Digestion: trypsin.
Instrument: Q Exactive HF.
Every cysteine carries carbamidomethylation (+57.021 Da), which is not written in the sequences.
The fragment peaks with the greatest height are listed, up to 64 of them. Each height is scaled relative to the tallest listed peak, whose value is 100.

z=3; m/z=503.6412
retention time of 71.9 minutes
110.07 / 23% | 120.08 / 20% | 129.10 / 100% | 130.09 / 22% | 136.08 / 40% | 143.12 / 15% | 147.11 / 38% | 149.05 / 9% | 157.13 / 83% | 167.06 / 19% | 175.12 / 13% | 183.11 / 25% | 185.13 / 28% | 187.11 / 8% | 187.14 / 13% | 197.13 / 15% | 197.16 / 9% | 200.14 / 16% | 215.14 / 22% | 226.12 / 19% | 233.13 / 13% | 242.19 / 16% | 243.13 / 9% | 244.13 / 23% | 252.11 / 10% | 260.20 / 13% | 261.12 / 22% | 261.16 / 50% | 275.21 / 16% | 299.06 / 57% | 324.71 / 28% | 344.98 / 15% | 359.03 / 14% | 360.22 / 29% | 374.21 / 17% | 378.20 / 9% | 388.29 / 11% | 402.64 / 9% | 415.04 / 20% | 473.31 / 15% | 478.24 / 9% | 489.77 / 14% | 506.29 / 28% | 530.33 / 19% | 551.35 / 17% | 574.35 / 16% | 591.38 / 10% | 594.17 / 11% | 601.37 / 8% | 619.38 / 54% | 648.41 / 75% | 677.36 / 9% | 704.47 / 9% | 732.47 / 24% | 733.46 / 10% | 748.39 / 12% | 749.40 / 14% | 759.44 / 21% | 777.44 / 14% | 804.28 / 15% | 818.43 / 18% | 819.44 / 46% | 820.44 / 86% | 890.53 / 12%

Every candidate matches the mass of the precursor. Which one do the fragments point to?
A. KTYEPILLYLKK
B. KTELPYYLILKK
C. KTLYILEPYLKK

The answer is C, KTLYILEPYLKK. For the b and y ions, the match counts are 4 for A, 3 for B and 10 for C.

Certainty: confident
Annotated peaks:
| m/z | ion |
|---|---|
| 147.11 | y1 |
| 275.21 | y2 |
| 388.29 | y3 |
| 551.35 | y4 |
| 648.41 | y5 |
| 324.71 | y5++ |
| 777.44 | y6 |
| 890.53 | y7 |
| 506.29 | b4 |
| 619.38 | b5 |
| 129.10 | y1-H2O |
| 130.09 | y1-NH3 |
| 759.44 | y6-H2O |
| 601.37 | b5-H2O |
| 591.38 | a5 |
| 374.21 | internal-PYL |
| 378.20 | internal-TLY |
| 136.08 | immonium Y |